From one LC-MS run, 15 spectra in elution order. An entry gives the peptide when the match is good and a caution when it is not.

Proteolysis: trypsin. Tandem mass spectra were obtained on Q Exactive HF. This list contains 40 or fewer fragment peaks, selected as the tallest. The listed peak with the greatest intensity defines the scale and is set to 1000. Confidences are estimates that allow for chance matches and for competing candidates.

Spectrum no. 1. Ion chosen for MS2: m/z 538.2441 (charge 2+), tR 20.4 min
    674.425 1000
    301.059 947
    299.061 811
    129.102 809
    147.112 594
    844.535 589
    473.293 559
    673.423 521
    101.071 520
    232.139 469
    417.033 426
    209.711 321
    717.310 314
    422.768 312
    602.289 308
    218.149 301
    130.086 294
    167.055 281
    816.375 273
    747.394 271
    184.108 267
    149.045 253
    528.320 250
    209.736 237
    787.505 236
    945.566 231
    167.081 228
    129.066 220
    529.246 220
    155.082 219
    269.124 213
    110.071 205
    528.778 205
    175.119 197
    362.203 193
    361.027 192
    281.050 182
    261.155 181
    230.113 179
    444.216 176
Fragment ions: 101.07 = a1 | 232.14 = y2 | 717.31 = y7 | 602.29 = y6 | 816.38 = y8 | 529.25 = precursor-H2O++ | 175.12 = y1 | 444.22 = y4
Peptide: QMVDGTPDGR - 0.95
Order taken from the database: Q1-M2, G5-T6, P7-D8

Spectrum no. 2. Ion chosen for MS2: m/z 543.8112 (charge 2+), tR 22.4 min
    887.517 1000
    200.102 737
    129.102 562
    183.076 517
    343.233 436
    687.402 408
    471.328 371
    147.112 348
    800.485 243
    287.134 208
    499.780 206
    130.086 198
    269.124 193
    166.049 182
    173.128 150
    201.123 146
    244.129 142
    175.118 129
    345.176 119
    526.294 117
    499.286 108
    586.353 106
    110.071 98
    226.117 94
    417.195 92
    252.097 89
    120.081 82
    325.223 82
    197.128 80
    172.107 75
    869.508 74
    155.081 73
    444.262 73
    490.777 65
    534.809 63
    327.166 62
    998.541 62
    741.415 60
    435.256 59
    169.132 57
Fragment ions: none
Peptide: none found

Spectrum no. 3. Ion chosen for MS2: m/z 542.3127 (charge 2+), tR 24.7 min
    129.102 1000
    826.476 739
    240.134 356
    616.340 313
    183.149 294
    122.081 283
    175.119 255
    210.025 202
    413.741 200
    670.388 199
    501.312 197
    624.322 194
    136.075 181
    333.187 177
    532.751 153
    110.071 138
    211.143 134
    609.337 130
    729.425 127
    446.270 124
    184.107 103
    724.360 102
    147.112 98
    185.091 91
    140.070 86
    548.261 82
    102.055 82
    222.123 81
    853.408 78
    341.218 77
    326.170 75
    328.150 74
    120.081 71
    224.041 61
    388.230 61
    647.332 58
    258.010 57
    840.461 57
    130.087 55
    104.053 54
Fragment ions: 826.48 = y7 | 240.13 = b2-H2O | 616.34 = y5 | 175.12 = y1 | 413.74 = y7++ | 501.31 = y4 | 729.43 = y6 | 102.06 = a1 | 326.17 = PID internal | 388.23 = y3
Peptide: EKPIDIVNR - 0.98
Order taken from the database: E1-K2, V7-N8
Probable co-eluting peptide: QTEDYITGR (2+, m/z 541.76): 333.19 = y3 | 446.27 = y4 | 609.34 = y5 | 724.36 = y6 | 853.41 = y7

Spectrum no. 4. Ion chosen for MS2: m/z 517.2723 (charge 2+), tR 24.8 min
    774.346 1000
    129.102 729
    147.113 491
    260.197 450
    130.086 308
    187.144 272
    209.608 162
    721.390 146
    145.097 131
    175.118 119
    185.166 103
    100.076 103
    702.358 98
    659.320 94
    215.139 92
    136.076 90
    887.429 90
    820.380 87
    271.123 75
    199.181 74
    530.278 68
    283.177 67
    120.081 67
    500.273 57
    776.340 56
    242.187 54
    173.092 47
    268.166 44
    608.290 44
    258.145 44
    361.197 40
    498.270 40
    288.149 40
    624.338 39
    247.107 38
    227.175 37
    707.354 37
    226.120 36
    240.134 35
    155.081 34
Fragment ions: 774.35 = b6 | 129.10 = y1-H2O | 147.11 = y1 | 260.20 = y2 | 130.09 = y1-NH3 | 659.32 = b5 | 887.43 = b7 | 271.12 = b2-NH3 | 530.28 = b4 | 242.19 = y2-H2O | 288.15 = b2
Peptide: MRIEEDLK - 0.90
Order taken from the database: M1-R2, I3-E4

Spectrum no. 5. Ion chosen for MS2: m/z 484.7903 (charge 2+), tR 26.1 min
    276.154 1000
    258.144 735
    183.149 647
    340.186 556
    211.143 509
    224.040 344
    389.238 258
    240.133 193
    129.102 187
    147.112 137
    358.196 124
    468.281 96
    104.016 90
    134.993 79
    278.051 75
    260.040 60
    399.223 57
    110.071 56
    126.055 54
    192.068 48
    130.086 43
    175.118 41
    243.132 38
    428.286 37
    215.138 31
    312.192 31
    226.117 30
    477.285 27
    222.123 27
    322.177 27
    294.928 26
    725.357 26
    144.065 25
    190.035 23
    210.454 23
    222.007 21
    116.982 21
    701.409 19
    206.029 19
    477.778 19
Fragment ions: none
Peptide: no confident match

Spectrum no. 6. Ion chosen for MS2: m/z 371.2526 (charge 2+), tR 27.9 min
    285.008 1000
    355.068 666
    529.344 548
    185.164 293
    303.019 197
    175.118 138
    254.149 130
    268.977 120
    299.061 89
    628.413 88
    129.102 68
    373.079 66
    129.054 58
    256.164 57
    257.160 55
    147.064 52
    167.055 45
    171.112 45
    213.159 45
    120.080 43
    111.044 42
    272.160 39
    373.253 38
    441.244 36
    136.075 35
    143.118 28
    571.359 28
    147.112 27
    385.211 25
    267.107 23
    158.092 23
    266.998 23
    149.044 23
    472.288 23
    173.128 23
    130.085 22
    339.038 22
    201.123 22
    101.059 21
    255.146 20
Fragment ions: 529.34 = y5 | 185.16 = a2 | 175.12 = y1 | 628.41 = y6 | 256.16 = VGV internal | 257.16 = y2-NH3 | 213.16 = b2 | 373.25 = y3 | 158.09 = y1-NH3
Peptide: LVGVVVR - 0.55

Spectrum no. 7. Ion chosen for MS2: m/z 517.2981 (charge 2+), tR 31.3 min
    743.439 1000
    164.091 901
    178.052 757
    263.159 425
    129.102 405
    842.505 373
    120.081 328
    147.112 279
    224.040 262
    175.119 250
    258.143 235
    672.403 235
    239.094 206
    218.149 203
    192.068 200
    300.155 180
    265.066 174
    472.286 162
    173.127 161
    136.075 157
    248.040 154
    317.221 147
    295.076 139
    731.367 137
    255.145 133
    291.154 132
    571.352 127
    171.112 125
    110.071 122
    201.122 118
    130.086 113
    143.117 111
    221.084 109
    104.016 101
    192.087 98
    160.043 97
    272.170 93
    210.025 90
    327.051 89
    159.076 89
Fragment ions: 129.10 = y1-H2O | 147.11 = y1 | 258.14 = b2 | 472.29 = b4 | 130.09 = y1-NH3
Peptide: KELTKTEGK - 0.35

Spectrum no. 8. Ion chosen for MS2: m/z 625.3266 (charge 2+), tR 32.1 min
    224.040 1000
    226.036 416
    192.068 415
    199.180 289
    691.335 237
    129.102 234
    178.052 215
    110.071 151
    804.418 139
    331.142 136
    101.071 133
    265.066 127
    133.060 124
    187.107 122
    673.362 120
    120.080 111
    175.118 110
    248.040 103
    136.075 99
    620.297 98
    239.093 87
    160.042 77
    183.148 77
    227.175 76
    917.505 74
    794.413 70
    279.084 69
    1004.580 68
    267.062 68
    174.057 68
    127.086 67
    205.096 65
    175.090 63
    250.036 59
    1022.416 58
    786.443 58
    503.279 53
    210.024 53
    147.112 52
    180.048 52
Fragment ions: none
Peptide: unknown

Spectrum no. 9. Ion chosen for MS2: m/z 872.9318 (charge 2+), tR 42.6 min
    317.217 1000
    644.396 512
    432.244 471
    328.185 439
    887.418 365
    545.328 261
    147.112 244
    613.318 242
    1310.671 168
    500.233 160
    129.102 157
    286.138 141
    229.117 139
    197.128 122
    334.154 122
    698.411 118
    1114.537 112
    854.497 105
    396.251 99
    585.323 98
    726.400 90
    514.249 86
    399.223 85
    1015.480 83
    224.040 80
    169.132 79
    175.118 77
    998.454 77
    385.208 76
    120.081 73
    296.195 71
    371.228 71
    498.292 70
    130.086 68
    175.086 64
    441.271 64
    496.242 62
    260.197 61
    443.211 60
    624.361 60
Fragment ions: 887.42 = y8 | 613.32 = b5-H2O | 1310.67 = y12 | 334.15 = b2 | 1114.54 = y10 | 514.25 = b4-H2O | 1015.48 = y9 | 175.12 = y1 | 998.45 = y9-NH3 | 120.08 = Imm-F | 296.20 = PVV internal
Peptide: FWTPVVQPSADDVQR - 0.90
Order taken from the database: F1-W2, P4-V5, P8-Q14

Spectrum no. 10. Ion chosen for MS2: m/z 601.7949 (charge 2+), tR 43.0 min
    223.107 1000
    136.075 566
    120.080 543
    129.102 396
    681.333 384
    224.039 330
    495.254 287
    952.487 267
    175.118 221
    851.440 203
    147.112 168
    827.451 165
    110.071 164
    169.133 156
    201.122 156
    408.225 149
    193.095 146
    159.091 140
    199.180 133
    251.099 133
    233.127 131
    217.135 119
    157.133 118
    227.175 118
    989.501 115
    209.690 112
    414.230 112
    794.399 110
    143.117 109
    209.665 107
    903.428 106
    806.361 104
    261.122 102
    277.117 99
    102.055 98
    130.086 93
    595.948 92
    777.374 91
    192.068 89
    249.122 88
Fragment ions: 223.11 = a2 | 136.08 = Imm-Y | 120.08 = Imm-F | 129.10 = y1-H2O | 681.33 = y6 | 495.25 = y5 | 952.49 = y9 | 851.44 = y8 | 147.11 = y1 | 408.23 = y4 | 159.09 = Imm-W | 251.10 = b2 | 130.09 = y1-NH3
Peptide: SYTGIWSGGFK - 0.95
Order taken from the database: S1-Y2, G4-I5, G8-F10

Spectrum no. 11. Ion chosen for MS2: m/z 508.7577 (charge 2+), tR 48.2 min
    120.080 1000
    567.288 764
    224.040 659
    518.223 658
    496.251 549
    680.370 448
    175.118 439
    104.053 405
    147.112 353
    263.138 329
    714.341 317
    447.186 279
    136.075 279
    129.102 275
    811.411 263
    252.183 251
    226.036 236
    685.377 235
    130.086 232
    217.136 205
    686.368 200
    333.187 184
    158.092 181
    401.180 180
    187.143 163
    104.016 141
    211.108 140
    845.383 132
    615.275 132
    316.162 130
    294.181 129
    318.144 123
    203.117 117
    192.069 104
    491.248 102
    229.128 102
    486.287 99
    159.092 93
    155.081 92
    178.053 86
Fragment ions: none
Peptide: unidentified

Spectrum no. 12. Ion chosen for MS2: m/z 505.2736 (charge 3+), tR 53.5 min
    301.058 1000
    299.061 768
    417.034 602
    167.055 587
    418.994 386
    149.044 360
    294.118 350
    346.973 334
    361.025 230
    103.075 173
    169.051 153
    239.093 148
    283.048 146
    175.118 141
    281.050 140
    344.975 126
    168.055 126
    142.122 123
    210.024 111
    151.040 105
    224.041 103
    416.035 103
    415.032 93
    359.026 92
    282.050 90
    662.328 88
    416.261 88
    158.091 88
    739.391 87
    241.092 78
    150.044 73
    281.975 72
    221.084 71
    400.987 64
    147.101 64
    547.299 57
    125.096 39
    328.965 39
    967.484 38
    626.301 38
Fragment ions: 175.12 = y1 | 662.33 = y6 | 416.26 = y4 | 158.09 = y1-NH3 | 739.39 = b6 | 547.30 = y5 | 967.48 = b8 | 626.30 = b5
Peptide: DWRPALLDMAGLR - 0.75

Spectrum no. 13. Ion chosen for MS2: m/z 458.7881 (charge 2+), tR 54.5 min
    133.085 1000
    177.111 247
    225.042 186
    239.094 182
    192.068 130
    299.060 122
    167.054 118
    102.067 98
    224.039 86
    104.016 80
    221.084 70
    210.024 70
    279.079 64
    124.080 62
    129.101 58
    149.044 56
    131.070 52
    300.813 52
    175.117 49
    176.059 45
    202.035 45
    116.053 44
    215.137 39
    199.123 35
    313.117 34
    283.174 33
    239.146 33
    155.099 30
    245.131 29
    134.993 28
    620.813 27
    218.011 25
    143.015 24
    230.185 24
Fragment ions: none
Peptide: unknown

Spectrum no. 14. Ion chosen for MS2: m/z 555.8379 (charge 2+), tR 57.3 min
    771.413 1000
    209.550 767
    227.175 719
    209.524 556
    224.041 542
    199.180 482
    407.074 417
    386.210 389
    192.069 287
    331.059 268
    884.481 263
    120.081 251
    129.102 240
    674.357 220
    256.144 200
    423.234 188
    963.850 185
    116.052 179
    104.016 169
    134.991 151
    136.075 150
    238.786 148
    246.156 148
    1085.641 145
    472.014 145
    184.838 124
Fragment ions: 771.41 = y6 | 227.18 = b2 | 199.18 = a2 | 386.21 = y6++ | 674.36 = y5 | 246.16 = y2
Peptide: LLLPWLEAR - 0.85
Order taken from the database: W5-E7, A8-R9

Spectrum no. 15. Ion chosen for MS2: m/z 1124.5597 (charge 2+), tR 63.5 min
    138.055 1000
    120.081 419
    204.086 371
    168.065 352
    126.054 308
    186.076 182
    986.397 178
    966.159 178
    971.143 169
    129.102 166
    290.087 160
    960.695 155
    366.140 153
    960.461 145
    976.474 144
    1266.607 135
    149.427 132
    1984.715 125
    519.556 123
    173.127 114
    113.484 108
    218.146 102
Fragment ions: none
Peptide: no peptide assigned